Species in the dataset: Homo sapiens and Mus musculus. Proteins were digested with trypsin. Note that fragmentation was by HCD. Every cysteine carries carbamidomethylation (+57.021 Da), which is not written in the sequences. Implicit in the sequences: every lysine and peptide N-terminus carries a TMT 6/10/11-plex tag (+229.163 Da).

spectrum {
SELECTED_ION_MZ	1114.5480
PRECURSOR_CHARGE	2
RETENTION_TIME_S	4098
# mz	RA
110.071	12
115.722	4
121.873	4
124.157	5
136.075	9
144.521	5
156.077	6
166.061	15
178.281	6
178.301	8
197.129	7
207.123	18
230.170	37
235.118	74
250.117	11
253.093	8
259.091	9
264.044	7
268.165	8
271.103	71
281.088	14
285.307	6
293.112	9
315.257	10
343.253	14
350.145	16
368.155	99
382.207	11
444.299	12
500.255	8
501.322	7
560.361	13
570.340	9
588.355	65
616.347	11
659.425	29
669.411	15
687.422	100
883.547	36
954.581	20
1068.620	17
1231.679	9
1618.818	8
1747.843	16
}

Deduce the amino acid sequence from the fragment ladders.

In neutral form, the 2+ precursor at m/z 1114.5480 has a mass of 2227.081 Da.

Start at 1.007 (a proton) and follow the b series from the N-terminus:
b1 343.253: +342.246 = L/I with the terminal +229.16
b2 444.299: +101.046 = T
b3 501.322: +57.023 = G
b4 588.355: +87.033 = S
b5 687.422: +99.067 = V
b7 883.547: +196.125 = a gap consistent with P + V
b8 954.581: +71.034 = A
b9 1068.620: +114.039 = N
b10 1231.679: +163.059 = Y
b(n) 1618.818: +387.139 = an open gap
b(n) 1747.843: +129.025 = E
How far from the last b ion to MH+ minus water? 462.24 = an open gap

That gives LTGSV{196.125}ANY{387.139}E{462.24}; these steps do not settle the rest. Each L may be isoleucine.

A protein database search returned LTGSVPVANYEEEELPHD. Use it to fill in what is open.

PV weighs 196.121, for the gap of 196.125.
EEE weighs 387.128, for the gap of 387.139.
LPHD weighs 462.223, for the gap of 462.24.
Total: 2227.085 Da calculated, 2227.081 Da from the precursor.

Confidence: 99%
What each peak is: b5 (687.422), y3 (368.155), int. PH (235.118), y2 (271.103), b4 (588.355), intact tag (230.170), b7 (883.547), a5 (659.425), b8 (954.581), int. PH-CO (207.123), b9 (1068.620), b14 (1747.843), y3-H2O (350.145), b5-H2O (669.411), b1 (343.253), a4 (560.361), b2 (444.299), Imm-H (110.071), int. PVAN (382.207), a1 (315.257), int. YE (293.112), b10 (1231.679), int. EE (259.091), b4-H2O (570.340), Imm-Y (136.075), int. PVA (268.165), b13 (1618.818), y2-H2O (253.093), int. VP (197.129), b3 (501.322)